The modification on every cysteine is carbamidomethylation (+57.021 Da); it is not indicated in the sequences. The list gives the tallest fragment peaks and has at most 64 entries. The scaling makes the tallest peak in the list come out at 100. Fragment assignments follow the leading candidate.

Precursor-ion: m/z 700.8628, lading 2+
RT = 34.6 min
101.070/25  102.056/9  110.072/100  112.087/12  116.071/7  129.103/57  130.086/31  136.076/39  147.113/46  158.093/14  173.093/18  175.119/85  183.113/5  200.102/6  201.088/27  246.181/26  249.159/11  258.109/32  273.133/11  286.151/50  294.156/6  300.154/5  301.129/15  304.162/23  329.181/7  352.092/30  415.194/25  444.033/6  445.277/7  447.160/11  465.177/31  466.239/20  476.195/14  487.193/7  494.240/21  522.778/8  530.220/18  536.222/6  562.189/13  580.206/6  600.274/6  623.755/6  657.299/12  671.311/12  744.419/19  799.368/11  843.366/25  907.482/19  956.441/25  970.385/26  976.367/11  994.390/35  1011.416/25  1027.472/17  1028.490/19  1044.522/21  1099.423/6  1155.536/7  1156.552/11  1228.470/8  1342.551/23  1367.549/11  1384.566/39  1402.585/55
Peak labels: {"y1 +K": 147.11, "y2 +V": 246.18, "y4 +AQ": 445.28, "y7 +GEL": 744.42, "y8 +Y": 907.48, "y9(2+) +H": 522.78, "b2 +AE": 201.09, "b3 +G": 258.11, "b5 +VH": 494.24, "b6 +Y": 657.30, "b8 +GE": 843.37, "b9 +L": 956.44, "b10 +A": 1027.47, "b11 +Q": 1155.54, "y1-H2O": 129.10, "y1-NH3": 130.09, "a2": 173.09, "a5": 466.24, "internal-GVH": 294.16, "internal-GEL": 300.15, "internal-HYGE": 487.19, "Imm-Q": 101.07, "Imm-E": 102.06, "Imm-H": 110.07, "Imm-Y": 136.08}
Suggested sequence: AEGVHYGELAQVK
Assignment confidence: high, 99%
Lower-ranked matches: n/a
Modified residues: none | Monoisotopic mass: 1399.7096 Da | Error: +1.0 ppm | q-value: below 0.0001 | Residues whose order the peaks leave open: A1-E2, G7-E8

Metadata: Sample details: material: cell pellet. Proteolytic enzyme: trypsin. Recorded on Q Exactive.